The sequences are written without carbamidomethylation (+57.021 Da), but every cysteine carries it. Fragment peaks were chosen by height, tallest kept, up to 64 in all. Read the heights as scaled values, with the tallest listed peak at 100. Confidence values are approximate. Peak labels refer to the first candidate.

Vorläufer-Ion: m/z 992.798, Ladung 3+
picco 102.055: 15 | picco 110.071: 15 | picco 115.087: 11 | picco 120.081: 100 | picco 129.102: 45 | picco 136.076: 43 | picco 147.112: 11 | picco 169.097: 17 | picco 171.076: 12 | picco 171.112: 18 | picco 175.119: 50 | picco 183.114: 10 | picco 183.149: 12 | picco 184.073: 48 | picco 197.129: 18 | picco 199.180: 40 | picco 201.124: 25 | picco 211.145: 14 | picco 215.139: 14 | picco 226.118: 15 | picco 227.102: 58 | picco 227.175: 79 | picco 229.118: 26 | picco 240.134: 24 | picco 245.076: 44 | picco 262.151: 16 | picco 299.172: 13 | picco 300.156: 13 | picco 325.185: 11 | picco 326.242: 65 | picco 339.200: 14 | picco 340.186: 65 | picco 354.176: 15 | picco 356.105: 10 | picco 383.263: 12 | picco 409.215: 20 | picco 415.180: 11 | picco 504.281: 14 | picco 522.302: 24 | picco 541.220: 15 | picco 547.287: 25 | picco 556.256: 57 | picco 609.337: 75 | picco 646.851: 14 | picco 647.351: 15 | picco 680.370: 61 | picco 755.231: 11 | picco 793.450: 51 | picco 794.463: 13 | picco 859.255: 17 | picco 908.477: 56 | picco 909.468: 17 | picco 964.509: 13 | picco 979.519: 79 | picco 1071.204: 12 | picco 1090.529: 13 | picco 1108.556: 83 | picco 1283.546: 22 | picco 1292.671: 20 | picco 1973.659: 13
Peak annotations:
102.055,Imm-E
120.081,Imm-F
175.119,y1
183.114,internal-SL-H2O
199.180,a2
201.124,internal-SL
227.175,b2
229.118,internal-DL
245.076,internal-DE
262.151,y2
300.156,internal-VEA
326.242,b3
409.215,y3
415.180,internal-VEAD
522.302,y4
609.337,y5
680.370,y6
793.450,y7
908.477,y8
979.519,y9
1108.556,y10
1283.546,b12
Candidates: {"LLVVGPDDDEDDLEDEVEADLASLFSR": "very high, 99%"}
Formula: C127H198N30O52 | Monoisotopic mass: 2975.3771 Da | Intensity explained: 55% | Bonds covered: 13 of 26 | Precursor neutral mass: 2975.372 Da | Order taken from the database: V4-D12, L13-V17

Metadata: The sample is from Neurospora crassa. The sample: strain: FGSC 2489; genotype: wild type; medium: Vogel's salts, pre-grown on 2% sucrose; treatment: glucomannodextrins; dose: 2 mM; time: 2 minute. The proteins had been digested by trypsin. Recorded on Q Exactive.